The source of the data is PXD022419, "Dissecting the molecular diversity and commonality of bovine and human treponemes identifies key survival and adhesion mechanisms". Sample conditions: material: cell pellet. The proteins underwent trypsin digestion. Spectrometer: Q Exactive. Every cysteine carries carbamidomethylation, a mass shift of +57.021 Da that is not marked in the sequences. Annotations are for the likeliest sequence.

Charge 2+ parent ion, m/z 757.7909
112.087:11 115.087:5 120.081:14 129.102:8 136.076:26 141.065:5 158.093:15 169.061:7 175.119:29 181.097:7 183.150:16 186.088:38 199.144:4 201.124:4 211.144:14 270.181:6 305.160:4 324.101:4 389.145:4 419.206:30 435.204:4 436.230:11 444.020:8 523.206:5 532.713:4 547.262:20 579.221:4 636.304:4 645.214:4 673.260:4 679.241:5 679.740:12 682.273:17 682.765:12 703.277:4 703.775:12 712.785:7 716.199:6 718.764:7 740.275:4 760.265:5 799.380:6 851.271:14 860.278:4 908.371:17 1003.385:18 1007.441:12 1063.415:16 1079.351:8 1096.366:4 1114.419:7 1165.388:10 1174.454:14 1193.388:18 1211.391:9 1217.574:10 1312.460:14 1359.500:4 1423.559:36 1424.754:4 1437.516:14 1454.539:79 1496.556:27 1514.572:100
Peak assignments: 175.119: y1; 436.230: y3; 636.304: y5; 799.380: y6; 1063.415: y8; 324.101: b2; 716.199: b5; 1079.351: b8; 1193.388: b9; 158.093: y1-NH3; 305.160: y2-NH3; 419.206: y3-NH3; 547.262: y4-H2O; 523.206: y8-H2O 2+; 1174.454: y9-NH3; 1165.388: a9; 1514.572: precursor; 112.087: imm R-NH3; 120.081: imm F; 136.076: imm Y
Best hit: YCQPEYAENFR plus a calcium ion in place of two protons (+37.947 Da), site not determined (fairly high)